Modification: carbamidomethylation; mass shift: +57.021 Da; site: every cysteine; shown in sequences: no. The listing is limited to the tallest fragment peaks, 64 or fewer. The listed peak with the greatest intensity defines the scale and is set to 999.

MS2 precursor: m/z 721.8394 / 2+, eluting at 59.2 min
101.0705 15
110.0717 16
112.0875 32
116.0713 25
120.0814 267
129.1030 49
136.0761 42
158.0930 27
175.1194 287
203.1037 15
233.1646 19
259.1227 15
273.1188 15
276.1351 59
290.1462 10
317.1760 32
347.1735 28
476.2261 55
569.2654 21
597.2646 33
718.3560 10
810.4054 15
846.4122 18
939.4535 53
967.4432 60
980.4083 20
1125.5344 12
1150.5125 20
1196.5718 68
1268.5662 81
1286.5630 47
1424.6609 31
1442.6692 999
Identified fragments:
m/z 175.1194: y1
m/z 290.1462: y2
m/z 476.2261: y3
m/z 718.3560: y5
m/z 846.4122: y6
m/z 276.1351: b3
m/z 347.1735: b4
m/z 597.2646: b6
m/z 967.4432: b9
m/z 1268.5662: b11
m/z 158.0930: y1-NH3
m/z 273.1188: y2-NH3
m/z 980.4083: y7-NH3
m/z 1150.5125: y9-NH3
m/z 101.0705: a2
m/z 939.4535: a9
m/z 1442.6692: prec
m/z 112.0875: R-NH3 immonium
m/z 120.0814: F immonium
Match: AGFAVEQLEWDR, carrying a sodium ion in place of a proton (+21.982 Da) at an undetermined site
Confidence: high, 90%

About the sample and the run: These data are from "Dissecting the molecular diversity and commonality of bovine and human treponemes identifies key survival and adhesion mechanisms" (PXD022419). Cleaved with trypsin. The instrument used was Q Exactive.